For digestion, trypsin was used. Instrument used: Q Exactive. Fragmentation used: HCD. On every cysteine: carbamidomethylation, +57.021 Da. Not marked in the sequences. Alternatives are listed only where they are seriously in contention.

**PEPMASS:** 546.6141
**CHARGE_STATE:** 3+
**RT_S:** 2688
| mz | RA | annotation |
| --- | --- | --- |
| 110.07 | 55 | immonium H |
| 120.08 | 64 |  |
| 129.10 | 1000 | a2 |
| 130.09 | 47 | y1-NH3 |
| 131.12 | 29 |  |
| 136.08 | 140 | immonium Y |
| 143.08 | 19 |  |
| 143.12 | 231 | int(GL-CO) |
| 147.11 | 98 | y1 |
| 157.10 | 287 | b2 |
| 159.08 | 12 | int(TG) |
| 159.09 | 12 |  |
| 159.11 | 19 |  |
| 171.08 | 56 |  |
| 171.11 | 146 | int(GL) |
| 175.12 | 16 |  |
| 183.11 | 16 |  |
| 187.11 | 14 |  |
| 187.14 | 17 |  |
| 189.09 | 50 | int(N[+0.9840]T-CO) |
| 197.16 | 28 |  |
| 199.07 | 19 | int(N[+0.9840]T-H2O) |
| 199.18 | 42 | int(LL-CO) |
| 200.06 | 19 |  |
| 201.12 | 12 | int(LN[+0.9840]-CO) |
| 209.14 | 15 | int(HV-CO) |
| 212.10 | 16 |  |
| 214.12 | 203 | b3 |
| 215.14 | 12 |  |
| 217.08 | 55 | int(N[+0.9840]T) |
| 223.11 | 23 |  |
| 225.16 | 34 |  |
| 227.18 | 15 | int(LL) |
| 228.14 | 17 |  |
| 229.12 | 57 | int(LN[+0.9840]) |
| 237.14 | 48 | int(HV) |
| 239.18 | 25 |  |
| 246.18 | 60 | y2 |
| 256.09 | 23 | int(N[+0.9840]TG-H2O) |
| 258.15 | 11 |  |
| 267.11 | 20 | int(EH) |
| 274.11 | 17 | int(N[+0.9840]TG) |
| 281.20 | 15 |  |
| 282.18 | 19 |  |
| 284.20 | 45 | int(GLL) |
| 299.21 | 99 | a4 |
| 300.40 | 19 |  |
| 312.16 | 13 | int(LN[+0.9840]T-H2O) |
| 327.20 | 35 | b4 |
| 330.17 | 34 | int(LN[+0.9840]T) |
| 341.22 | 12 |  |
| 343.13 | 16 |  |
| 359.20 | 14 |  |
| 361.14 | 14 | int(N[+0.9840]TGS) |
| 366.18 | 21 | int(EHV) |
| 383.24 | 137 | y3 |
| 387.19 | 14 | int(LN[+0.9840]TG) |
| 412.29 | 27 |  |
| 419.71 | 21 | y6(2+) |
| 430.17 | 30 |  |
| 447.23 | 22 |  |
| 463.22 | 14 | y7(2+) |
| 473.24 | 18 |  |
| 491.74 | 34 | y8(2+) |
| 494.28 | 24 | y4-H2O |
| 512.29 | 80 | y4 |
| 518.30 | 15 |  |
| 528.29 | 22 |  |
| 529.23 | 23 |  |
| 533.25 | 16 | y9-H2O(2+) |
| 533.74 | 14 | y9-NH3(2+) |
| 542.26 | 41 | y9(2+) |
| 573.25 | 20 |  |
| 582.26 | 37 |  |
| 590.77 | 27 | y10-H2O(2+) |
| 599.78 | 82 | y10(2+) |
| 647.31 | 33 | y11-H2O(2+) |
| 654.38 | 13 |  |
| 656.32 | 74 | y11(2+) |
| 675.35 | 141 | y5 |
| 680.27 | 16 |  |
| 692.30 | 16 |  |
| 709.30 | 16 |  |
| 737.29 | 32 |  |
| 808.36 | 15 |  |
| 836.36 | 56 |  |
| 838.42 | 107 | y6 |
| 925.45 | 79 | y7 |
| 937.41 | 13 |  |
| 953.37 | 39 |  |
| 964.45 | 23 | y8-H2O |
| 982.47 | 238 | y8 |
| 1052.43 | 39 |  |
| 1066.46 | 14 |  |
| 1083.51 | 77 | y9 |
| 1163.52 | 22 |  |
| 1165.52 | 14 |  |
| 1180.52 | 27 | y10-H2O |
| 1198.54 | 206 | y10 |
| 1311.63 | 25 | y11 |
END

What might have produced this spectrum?
GVGLLN[+0.9840]TGSYYEHVK (confidence 99%)

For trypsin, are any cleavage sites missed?
It has none.